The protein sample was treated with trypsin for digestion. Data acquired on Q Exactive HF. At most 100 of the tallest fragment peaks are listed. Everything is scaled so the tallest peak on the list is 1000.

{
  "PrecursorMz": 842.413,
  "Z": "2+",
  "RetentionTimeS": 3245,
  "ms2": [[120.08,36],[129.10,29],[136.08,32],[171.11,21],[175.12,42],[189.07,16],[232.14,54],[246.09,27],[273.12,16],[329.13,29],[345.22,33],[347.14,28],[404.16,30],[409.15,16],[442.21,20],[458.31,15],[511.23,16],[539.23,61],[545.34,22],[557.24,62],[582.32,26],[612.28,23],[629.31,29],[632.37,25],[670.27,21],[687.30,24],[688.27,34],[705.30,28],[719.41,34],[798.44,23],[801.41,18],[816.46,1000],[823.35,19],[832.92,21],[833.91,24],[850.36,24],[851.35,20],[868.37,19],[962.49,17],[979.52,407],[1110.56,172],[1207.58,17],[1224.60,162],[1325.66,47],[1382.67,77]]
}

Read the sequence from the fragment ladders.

Neutral precursor mass: 1682.811 Da, from m/z 842.413 at charge 2+.

In the y series, reading runs from the C-terminus and begins at water plus a proton (19.018):
y1 175.12: +156.10 = R
y2 232.14: +57.02 = G
y3 345.22: +113.08 = L/I
y4 458.31: +113.09 = L/I
y5 545.34: +87.03 = S
y6 632.37: +87.03 = S
y7 719.41: +87.04 = S
y8 816.46: +97.05 = P
y9 979.52: +163.06 = Y
y10 1110.56: +131.04 = M
y11 1224.60: +114.04 = N
y13 1382.67: +158.07 = a gap consistent with A + S, or G + T
Subtract the last y ion from the whole peptide (MH+): 301.15 = an open gap

For the b series, read from the N-terminus and start from a proton (1.007):
b2 171.11: +170.10 = a gap consistent with A + V, or G + L/I
b ion 705.30: +534.19 = an open gap
b ion 868.37: +163.07 = Y

The complement of y 1382.67 lies 131.05 from b 171.11: M

Combined: {170.10}M{158.07}NMYPSSSLLGR. These steps give only the mass of each gap. L is written for L/I.

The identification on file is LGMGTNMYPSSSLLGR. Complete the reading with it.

170.10 Da is LG, whose residues add up to 170.106.
158.07 Da is GT, whose residues add up to 158.069.
Total: 1682.812 Da calculated, 1682.811 Da from the precursor.

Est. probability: 99%
What each peak is: 136.08 imm Y; 171.11 b2; 175.12 y1; 189.07 int. GM; 232.14 y2; 246.09 int. NM; 273.12 int. GTN; 329.13 int. TNM-H2O; 345.22 y3; 347.14 int. TNM; 404.16 int. MGTN; 409.15 int. NMY; 442.21 b5-H2O; 458.31 y4; 545.34 y5; 557.24 b6-NH3; 632.37 y6; 687.30 b7-H2O; 688.27 b7-NH3; 705.30 b7; 719.41 y7; 816.46 y8; 850.36 b8-H2O; 851.35 b8-NH3; 868.37 b8; 962.49 y9-NH3; 979.52 y9; 1110.56 y10; 1207.58 y11-NH3; 1224.60 y11; 1382.67 y13